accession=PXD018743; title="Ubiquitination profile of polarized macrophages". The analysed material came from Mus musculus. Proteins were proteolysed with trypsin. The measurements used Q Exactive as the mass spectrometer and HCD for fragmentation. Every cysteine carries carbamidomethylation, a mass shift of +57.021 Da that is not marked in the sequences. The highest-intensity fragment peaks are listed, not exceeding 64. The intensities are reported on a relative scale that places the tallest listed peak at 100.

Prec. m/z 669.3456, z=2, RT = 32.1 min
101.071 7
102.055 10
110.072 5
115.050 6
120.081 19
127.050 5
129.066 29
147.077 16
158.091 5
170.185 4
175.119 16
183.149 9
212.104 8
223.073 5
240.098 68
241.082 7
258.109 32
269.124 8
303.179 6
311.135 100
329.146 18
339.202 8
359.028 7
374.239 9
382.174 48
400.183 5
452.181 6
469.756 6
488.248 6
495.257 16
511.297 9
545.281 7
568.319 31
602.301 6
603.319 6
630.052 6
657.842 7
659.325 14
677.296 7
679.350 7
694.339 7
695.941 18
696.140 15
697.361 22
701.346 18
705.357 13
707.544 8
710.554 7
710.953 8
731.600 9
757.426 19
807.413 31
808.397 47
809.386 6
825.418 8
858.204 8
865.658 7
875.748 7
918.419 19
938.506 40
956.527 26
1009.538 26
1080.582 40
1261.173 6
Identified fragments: y2 +K(gg)L (374.24), y3 +H (511.30), y4 +G (568.32), y5 +E (697.36), y6 +Q (825.42), y7 +L (938.51), y7²⁺ (469.76), y8 +A (1009.54), y9 +A (1080.58), b2 +EQ (258.11), b3 +A (329.15), b4 +A (400.18), y5-H2O (679.35), y6-H2O (807.41), y6-NH3 (808.40), b2-H2O (240.10), b2-NH3 (241.08), b3-H2O (311.14), b4-H2O (382.17), b5-H2O (495.26), b8-H2O (809.39), a1 (102.06), immonium Q (101.07), immonium H (110.07)
Match: EQAALQEGHK(gg)L (very high, 99%)
Calculated monoisotopic mass: 1336.6735 Da
Precursor error: +2.3 ppm
Explained intensity: 59%
Backbone bonds with an ion: 8 of 10
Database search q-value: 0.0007
Species: Mus musculus
Cleavage: one end was not made by the enzyme